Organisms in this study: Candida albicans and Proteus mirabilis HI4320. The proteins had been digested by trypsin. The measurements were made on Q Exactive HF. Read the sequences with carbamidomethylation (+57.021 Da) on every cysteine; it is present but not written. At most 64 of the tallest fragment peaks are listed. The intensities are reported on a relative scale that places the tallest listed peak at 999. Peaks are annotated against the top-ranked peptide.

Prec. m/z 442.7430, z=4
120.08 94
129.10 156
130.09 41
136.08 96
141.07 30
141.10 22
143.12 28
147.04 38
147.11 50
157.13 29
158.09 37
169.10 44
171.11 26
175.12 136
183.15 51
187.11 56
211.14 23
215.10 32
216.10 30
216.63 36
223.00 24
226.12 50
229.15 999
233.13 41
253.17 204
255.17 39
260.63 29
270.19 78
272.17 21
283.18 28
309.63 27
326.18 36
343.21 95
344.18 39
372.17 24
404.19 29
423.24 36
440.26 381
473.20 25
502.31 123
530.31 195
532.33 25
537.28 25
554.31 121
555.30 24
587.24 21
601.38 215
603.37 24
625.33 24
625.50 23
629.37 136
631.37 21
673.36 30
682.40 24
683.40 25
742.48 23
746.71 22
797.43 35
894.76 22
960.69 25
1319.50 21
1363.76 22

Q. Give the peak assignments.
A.
ion	m/z
y1	175.12
y3	343.21
y4	440.26
y5	554.31
y6	682.40
y7	797.43
b2	270.19
b4	530.31
b5	629.37
y1-NH3	158.09
y3-NH3	326.18
y4-NH3	423.24
y5-NH3	537.28
b2-NH3	253.17
a4	502.31
a5	601.38
int. NDDK	473.20
immonium Y	136.08

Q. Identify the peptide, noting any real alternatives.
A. IRPYVINDDKNPPAR (99%)

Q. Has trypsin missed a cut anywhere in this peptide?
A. 1 missed, following K10.

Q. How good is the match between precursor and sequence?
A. Theoretical m/z 442.7430; mass error +0.1 ppm.